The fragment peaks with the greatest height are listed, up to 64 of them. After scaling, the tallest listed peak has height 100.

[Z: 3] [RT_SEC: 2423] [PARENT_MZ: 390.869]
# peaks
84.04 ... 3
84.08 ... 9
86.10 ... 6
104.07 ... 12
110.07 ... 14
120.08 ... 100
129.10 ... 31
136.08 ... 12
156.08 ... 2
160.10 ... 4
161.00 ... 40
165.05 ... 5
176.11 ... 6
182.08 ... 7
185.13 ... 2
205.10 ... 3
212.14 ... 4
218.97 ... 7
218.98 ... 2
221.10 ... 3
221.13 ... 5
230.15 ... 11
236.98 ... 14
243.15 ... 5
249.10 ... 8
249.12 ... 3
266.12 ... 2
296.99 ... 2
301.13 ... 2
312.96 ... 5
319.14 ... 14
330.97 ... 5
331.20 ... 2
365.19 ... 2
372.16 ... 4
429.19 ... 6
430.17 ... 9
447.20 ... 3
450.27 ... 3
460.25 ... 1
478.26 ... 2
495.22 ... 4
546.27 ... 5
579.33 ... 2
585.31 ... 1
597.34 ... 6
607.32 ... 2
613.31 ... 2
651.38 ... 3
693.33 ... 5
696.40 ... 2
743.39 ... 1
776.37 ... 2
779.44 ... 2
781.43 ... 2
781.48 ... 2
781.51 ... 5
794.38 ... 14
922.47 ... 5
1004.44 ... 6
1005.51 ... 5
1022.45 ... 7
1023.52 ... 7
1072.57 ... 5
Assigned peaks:
  182.08 y1 +Y
  319.14 y2 +H
  447.20 y3 +Q
  546.27 y4 +V
  693.33 y5 +F
  794.38 y6 +T
  922.47 y7 +K
  1023.52 y8 +T
  249.12 b2 +FT
  478.26 b4 +KT
  301.13 y2-H2O
  429.19 y3-H2O
  430.17 y3-NH3
  776.37 y6-H2O
  1005.51 y8-H2O
  460.25 b4-H2O
  607.32 b5-H2O
  221.13 a2
  450.27 a4
  212.14 int TK-H2O
  230.15 int TK
  266.12 int QH
  331.20 int TKT
  365.19 int VQH
  84.04 immonium Q-NH3
  84.08 immonium K-NH3
  110.07 immonium H
  120.08 immonium F
  136.08 immonium Y
Call: FTKTFVQHY
Certainty: firm
Runners-up: none
Chemical formula: C57H79N13O14
Calculated mass: 1169.5869 Da
Bonds covered: 8 of 8
Organism: Homo sapiens
Order taken from the database: none

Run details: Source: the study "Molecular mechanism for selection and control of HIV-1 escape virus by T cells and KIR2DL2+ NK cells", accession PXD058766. Species listed for the study: Homo sapiens and Human immunodeficiency virus 1. Sample details: strain: CD4.221-C*12:02; material: B lymphoblastoid cells; treatment: HIV-1 NL4-3 infection; genotype: virus wild type; time: 3 days post infection; extract: HLA class I peptides (W6/32 immunoprecipitation); fraction: even fraction pool. Enzyme field: none; sample not digested. Analysis was carried out on Q Exactive HF.